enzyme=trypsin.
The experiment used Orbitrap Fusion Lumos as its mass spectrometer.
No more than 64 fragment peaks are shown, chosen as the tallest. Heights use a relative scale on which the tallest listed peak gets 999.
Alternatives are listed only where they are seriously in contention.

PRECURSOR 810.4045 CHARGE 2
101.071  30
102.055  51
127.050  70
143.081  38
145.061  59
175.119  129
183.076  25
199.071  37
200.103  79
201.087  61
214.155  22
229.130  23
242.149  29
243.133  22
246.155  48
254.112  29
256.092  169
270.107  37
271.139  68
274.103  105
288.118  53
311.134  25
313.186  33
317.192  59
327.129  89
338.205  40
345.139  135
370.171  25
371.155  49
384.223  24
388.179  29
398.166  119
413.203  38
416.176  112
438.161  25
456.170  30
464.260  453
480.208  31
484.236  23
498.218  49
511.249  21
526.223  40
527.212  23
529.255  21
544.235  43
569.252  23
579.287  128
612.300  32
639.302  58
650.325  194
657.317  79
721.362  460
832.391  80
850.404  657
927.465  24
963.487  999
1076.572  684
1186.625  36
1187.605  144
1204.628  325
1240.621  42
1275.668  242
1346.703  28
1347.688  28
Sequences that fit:
- GSEAAQLLEAADFAAR 0.99
PTMs: none
Molecular formula: C69H110N20O25
Calculated monoisotopic mass: 1618.7951 Da
Mass error: -0.4 ppm
Intensity explained: 91%
Bond coverage: 14 of 15
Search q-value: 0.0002
Observed mass: 1618.794 Da
Assignments: y1 +R 175.12, y2 +A 246.16, y3 +A 317.19, y4 +F 464.26, y5 +D 579.29, y6 +A 650.33, y7 +A 721.36, y8 +E 850.40, y9 +L 963.49, y10 +L 1076.57, y11 +Q 1204.63, y12 +A 1275.67, y13 +A 1346.70, b2 +GS 145.06, b3 +E 274.10, b4 +A 345.14, b5 +A 416.18, b6 +Q 544.24, b7 +L 657.32, y2-NH3 229.13, y8-H2O 832.39, y11-H2O 1186.63, y11-NH3 1187.61, b2-H2O 127.05, b3-H2O 256.09, b4-H2O 327.13, b5-H2O 398.17, b6-H2O 526.22, b6-NH3 527.21, b7-H2O 639.30, a5 388.18, internal AA 143.08, internal EA-H2O 183.08, internal AQ 200.10, internal EA 201.09, internal QL-CO 214.16, internal QL 242.15, internal LE 243.13, internal SEA-H2O 270.11, internal AAQ 271.14, internal SEA 288.12, internal AQL 313.19, internal AAQL 384.22, Q immonium 101.07, E immonium 102.06